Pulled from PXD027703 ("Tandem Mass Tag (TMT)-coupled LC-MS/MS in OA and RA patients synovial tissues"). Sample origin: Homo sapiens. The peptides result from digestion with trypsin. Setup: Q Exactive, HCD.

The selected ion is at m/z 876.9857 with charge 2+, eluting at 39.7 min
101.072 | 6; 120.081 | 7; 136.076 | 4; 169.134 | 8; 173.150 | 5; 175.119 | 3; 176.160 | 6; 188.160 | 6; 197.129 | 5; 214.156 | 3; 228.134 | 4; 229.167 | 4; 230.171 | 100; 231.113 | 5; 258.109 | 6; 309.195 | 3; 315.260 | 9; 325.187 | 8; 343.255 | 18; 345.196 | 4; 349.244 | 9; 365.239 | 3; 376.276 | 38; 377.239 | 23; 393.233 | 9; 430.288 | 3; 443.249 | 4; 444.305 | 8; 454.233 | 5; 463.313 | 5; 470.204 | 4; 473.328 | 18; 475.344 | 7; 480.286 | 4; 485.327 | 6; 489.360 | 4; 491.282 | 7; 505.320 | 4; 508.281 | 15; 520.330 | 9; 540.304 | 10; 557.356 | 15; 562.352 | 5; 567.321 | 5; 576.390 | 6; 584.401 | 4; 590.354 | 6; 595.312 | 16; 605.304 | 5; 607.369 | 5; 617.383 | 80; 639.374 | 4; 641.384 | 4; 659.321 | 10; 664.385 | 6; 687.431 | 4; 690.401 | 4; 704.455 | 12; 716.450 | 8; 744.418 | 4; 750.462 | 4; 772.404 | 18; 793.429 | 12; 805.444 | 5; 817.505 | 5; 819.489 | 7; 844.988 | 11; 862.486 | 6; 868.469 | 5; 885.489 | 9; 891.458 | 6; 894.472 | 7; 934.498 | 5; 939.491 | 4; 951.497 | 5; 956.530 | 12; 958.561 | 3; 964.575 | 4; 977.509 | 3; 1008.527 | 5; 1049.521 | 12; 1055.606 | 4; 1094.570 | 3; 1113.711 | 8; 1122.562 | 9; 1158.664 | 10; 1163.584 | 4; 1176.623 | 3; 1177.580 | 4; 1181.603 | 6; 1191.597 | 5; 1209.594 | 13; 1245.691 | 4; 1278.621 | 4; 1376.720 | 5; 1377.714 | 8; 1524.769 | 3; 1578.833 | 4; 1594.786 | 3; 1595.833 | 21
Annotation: 376.276: y1 +K(+229.16), 475.344: y2 +V, 576.390: y3 +T, 704.455: y4 +Q, 819.489: y5 +D, 1158.664: y8 +PLE, 1245.691: y9 +S, 1376.720: y10 +M, 377.239: b1 +(+229.16)-F, 508.281: b2 +M, 595.312: b3 +S, 805.444: b5 +PL, 934.498: b6 +E, 1049.521: b7 +D, 1177.580: b8 +Q, 1278.621: b9 +T, 1377.714: b10 +V, 687.431: y4-NH3, 349.244: a1, 480.286: a2, 567.321: a3, 868.469: parent-NH3^2, 101.072: imm(Q), 120.081: imm(F), 230.171: cleaved tag
ID: (+229.16)-FMSPLEDQTVK(+229.16) (almost certain)
Molecular formula: C73[13C]8H131N15[15N]2O23S
Calculated monoisotopic mass: 1751.9534 Da
Bonds covered: 9 of 10
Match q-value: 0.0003
Protein: Titin (TTN, Q8WZ42)
Organism: Homo sapiens
Probably mixed in: (+229.16)-ITYGETGGNSPVQEFTVPGSK(+229.16) (3+, m/z 876.13): 444.305: b2, 520.330: y3, 607.369: b3, 617.383: y4, 664.385: b4, 716.450: y5, 793.429: b5, 817.505: y6, 951.497: b7, 964.575: y7, 1008.527: b8, 1122.562: b9, 1209.594: b10